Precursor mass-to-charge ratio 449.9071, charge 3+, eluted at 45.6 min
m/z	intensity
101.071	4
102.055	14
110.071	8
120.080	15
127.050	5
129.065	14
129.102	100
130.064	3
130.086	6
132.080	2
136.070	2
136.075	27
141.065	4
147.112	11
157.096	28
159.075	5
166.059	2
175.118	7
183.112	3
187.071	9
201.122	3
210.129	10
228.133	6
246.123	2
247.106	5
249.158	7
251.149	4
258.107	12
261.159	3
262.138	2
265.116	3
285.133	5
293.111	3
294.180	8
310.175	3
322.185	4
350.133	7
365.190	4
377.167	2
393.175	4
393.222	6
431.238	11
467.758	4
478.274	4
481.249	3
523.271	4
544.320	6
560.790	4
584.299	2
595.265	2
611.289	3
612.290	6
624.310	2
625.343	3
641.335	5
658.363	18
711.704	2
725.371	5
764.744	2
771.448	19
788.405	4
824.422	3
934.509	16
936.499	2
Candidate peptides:
- GVAGEYLNLHFK | 99%
Formula: C63H94N16O17
Precursor error: +0.9 ppm
Backbone bonds with an ion: 9 of 11
Measured neutral mass: 1346.699 Da
Annotation: 101.071 [int AG-CO] | 102.055 [imm. E] | 110.071 [imm. H] | 120.080 [imm. F] | 129.065 [int AG] | 129.102 [a(2)] | 130.086 [y(1)-NH3] | 136.075 [imm. Y] | 147.112 [y(1)] | 157.096 [b(2)] | 159.075 [int GE-CO] | 187.071 [int GE] | 228.133 [b(3)] | 251.149 [int LH] | 258.107 [int AGE] | 265.116 [int EY-CO] | 285.133 [int HF] | 293.111 [int EY] | 294.180 [y(2)] | 350.133 [int GEY] | 365.190 [int NLH] | 431.238 [y(3)] | 467.758 [y(7)^2+] | 478.274 [int LNLH] | 523.271 [y(8)-H2O^2+] | 544.320 [y(4)] | 560.790 [y(9)^2+] | 641.335 [y(5)-NH3] | 658.363 [y(5)] | 771.448 [y(6)] | 934.509 [y(7)]

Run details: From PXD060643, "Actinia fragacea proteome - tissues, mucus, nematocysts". Sample organism: Actinia fragacea. enzyme=trypsin. The instrument used was Q Exactive HF.